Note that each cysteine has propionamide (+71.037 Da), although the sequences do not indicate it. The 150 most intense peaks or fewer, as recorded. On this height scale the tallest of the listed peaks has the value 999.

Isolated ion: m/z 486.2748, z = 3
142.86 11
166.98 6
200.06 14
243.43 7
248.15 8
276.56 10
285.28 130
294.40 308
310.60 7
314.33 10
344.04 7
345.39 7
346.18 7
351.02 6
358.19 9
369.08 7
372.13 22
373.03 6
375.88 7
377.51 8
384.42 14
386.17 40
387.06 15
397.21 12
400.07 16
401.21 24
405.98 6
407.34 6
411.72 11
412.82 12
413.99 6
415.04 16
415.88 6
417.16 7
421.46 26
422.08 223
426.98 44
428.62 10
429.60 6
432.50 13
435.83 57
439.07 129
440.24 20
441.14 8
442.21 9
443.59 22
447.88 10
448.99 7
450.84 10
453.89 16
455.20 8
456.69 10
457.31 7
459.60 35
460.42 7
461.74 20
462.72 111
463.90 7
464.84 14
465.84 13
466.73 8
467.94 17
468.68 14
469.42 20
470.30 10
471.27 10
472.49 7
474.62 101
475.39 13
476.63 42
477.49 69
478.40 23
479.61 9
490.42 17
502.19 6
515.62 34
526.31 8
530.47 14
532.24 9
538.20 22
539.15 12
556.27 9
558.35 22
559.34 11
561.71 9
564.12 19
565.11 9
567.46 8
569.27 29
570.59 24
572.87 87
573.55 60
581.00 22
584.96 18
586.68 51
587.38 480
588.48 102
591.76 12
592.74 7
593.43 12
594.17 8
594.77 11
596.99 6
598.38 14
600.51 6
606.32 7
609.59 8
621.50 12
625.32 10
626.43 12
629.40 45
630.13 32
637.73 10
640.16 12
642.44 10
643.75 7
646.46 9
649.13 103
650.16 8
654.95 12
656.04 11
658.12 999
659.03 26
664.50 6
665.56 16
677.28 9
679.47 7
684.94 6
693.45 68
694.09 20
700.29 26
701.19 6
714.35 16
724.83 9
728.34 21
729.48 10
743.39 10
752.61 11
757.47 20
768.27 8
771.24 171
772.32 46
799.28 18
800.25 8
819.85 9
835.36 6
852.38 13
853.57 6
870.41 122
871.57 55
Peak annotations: y13^2 at 658.12; y5 at 587.38; y5^2 at 294.40; b9 at 771.24; a4 or y5-18^2 at 285.28; y13^3 at 439.07; b10 at 870.41; y14^3 at 462.72; y13-18^2 or y13-17^2 at 649.13; y5 isotope at 588.48; y11^2 at 572.87; y14^2 at 693.45; b10^2 at 435.83; b10 isotope at 871.57; b9 isotope at 772.32; y12^2 at 629.40; b9^2 at 386.17; y5-18 at 569.27; b6-18 at 538.20; y7^2 at 372.13
Match: AAGIDKASGVPNKTK
Confidence: very strong
Calculated monoisotopic mass: 1455.8045 Da
Intensity explained: 60%
Cleavages seen: 7 of 14
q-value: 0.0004
Source protein: Large ribosomal subunit protein uL11 (rplK, A0A4P9CCG9)
Position in protein: 82-96
Species: Eubacterium maltosivorans
Neutral mass: 1455.803 Da
Order taken from the database: D5-S8, P11-K15

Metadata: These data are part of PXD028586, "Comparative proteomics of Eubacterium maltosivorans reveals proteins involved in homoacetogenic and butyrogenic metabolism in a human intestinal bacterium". Sample species: Eubacterium maltosivorans. Cleavage enzyme: trypsin. Instrument = LTQ Orbitrap; fragmentation = CID. Fragment masses are of low resolution, good to about 0.5 m/z.